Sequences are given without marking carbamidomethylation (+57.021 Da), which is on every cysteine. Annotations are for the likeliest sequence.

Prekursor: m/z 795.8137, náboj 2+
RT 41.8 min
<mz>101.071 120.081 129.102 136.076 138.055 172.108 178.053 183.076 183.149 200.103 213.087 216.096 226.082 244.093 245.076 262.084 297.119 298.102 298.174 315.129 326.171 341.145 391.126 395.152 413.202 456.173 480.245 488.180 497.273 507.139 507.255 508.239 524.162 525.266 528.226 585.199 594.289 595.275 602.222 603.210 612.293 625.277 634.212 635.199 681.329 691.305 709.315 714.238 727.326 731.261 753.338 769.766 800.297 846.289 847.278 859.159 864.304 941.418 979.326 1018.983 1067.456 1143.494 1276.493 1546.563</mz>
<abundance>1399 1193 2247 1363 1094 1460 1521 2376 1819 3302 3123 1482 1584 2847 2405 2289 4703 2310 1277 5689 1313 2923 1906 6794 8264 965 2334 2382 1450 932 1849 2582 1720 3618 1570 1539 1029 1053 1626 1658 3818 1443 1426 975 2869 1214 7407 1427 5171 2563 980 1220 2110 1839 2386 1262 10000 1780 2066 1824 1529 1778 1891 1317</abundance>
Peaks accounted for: y(4) 524.162; y(7) +PDQ 864.304; y(8) +D 979.326; y(11) +PLS 1276.493; b(2) +QA 200.103; b(3) +D 315.129; b(5) +PL 525.266; b(6) +S 612.293; b(7) +D 727.326; b(10) +PDQ 1067.456; y(2)-H2O 245.076; y(4)-NH3 507.139; y(5)-H2O 634.212; y(5)-NH3 635.199; y(7)-CH4SO 800.297; y(7)-H2O 846.289; y(7)-NH3 847.278; b(2)-NH3 183.076; b(3)-H2O 297.119; b(3)-NH3 298.102; b(4)-NH3 395.152; b(5)-H2O 507.255; b(5)-NH3 508.239; b(6)-H2O 594.289; b(6)-NH3 595.275; b(7)-H2O 709.315; a(1) 101.071; a(2) 172.108; a(5) 497.273; internal-DP 213.087; internal-DQ-CO 216.096; internal-DQ 244.093; internal-M(+15.99)N 262.084; internal-PLS 298.174; internal-DPL 326.171; internal-PDQ 341.145; internal-DQM(+15.99) 391.126; internal-DPLS 413.202; internal-DPDQ 456.173; internal-PDQM(+15.99) 488.180; internal-PDQM(+15.99)N 602.222; internal-PLSDPD 625.277; internal-PDQM(+15.99)NE 731.261
Possible sequences:
#1 QADPLSDPDQM(+15.99)NED (90%)
PTMs: oxidation on M11
Backbone bonds with an ion: 6 of 13
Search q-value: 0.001
Species: Homo sapiens

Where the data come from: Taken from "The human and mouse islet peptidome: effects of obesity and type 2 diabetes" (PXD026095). The study covers Homo sapiens and Mus musculus. Undigested sample; no protease applied. Analysis was carried out on Q Exactive.